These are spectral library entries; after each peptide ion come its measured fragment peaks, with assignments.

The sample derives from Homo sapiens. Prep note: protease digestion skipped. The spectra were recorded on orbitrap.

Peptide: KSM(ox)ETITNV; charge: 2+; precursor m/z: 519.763
picco 72.078 int. 51
picco 74.061 int. 36 (immonium T)
picco 84.045 int. 11 (immonium E-H2O)
picco 84.081 int. 46 (immonium K-NH3)
picco 86.097 int. 100 (immonium L/I)
picco 87.056 int. 31 (immonium N)
picco 110.072 int. 20
picco 116.071 int. 9
picco 118.087 int. 35 (y1)
picco 129.103 int. 63
picco 136.076 int. 19
picco 152.071 int. 10
picco 157.134 int. 14
picco 173.092 int. 14
picco 198.075 int. 23
picco 216.099 int. 24 (int. TN)
picco 217.082 int. 9
picco 232.130 int. 38 (y2)
picco 270.145 int. 32
picco 288.128 int. 10 (b5-H2O++)
picco 297.136 int. 13 (b5++)
picco 316.152 int. 12 (y3-NH3)
picco 330.674 int. 16
picco 333.178 int. 10 (y3)
picco 371.242 int. 15
picco 395.191 int. 12
picco 404.201 int. 17 (b7++)
picco 429.199 int. 41
picco 492.215 int. 15 (b4)
picco 575.250 int. 34 (b5-H2O)
picco 593.260 int. 57 (b5)
picco 624.335 int. 12
picco 642.347 int. 13 (b6-CH4SO)
picco 678.345 int. 11
picco 688.335 int. 30 (b6-H2O)
picco 706.344 int. 55 (b6)
picco 789.382 int. 32 (b7-H2O)
picco 807.396 int. 14 (b7)
picco 922.419 int. 11
picco 1037.573 int. 38
Chance of being right: 0.99